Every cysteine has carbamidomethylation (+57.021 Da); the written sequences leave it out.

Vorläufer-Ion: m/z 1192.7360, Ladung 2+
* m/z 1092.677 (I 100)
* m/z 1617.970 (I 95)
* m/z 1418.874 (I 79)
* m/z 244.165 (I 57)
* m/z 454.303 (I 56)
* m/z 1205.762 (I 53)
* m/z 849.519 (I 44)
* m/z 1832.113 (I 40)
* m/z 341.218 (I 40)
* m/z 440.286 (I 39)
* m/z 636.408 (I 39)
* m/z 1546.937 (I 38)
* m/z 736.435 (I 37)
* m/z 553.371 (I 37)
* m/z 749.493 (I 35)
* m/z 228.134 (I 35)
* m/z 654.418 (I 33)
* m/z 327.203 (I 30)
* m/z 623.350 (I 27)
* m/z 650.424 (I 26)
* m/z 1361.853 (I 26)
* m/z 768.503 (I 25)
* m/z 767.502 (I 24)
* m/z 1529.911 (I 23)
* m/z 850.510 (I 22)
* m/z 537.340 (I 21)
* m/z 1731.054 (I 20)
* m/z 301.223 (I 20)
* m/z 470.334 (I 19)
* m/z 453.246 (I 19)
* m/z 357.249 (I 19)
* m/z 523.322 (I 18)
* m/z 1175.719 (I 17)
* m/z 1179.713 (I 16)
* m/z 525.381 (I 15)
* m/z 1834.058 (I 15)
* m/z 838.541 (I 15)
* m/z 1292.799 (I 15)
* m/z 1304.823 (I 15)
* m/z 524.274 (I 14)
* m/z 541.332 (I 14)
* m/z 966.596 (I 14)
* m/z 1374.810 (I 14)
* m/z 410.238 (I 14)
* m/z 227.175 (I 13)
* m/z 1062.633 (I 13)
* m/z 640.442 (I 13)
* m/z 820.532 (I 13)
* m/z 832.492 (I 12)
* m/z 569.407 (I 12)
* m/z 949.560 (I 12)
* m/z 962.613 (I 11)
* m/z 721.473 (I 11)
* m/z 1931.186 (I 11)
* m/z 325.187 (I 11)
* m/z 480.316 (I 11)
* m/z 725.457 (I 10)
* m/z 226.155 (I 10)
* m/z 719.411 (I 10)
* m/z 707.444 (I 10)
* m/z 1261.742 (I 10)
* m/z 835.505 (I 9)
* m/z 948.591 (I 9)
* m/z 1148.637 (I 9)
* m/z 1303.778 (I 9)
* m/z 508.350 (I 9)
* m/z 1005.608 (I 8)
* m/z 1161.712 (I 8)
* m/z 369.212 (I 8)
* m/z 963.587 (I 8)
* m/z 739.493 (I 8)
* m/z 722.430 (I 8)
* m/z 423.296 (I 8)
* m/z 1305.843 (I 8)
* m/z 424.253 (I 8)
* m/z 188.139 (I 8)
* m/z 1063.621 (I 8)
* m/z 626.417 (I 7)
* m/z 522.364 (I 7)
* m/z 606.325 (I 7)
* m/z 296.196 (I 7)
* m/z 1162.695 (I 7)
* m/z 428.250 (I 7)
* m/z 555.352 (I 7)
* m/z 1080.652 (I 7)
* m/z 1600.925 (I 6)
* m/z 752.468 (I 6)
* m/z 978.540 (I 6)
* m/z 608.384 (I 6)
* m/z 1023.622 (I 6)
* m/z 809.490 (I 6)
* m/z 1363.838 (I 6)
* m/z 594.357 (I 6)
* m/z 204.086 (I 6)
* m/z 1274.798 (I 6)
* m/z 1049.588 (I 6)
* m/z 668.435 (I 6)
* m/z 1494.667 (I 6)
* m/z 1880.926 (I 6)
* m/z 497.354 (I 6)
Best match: (ac)-LLGKVTIAQGGVLPNIQAVLLPK
How sure: 60%
Lower-ranked matches: LLGK(ac)VTIAQGGVLPNIQAVLLPK (confidence 40%)
Same sequence; the site is what is uncertain.
Measured neutral mass: 2383.457 Da
What each peak is (top candidate): y2-H2O = 226.16; int(LL) = 227.18; int(NI) = 228.13; y2 = 244.17; int(LPN) = 325.19; int(GGVL) = 327.20; y3 = 357.25; int(VLLP) = 423.30; int(VLPN) = 424.25; int(PNIQ) = 453.25; b4 = 454.30; y4 = 470.33; a5 = 525.38; b5 = 553.37; y5 = 569.41; int(PNIQAV) = 623.35; b6-H2O = 636.41; y6 = 640.44; b6 = 654.42; b7-H2O = 749.49; b7 = 767.50; y7 = 768.50; y16²⁺ = 809.49; b8-H2O = 820.53; b8 = 838.54; b9-H2O = 948.59; b9-NH3 = 949.56; b9 = 966.60; b10-H2O = 1005.61; b10 = 1023.62; b11-H2O = 1062.63; b11-NH3 = 1063.62; b11 = 1080.65; y10 = 1092.68; b12-H2O = 1161.71; b12-NH3 = 1162.70; b12 = 1179.71; y11 = 1205.76; b13-H2O = 1274.80; b13 = 1292.80; y12 = 1304.82; y13 = 1361.85; y14 = 1418.87; y15-NH3 = 1529.91; y15 = 1546.94; y16-NH3 = 1600.93; y16 = 1617.97; y17 = 1731.05; y18 = 1832.11; y19 = 1931.19

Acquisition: The biological source of the sample is Homo sapiens. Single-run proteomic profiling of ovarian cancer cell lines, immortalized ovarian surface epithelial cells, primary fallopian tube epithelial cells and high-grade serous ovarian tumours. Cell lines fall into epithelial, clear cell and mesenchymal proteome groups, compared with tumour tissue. Recorded for this sample: material: high-grade serous ovarian tumour tissue; clinical group: high-grade serous ovarian cancer. The sample was digested using trypsin. MS2 fragmentation method: HCD.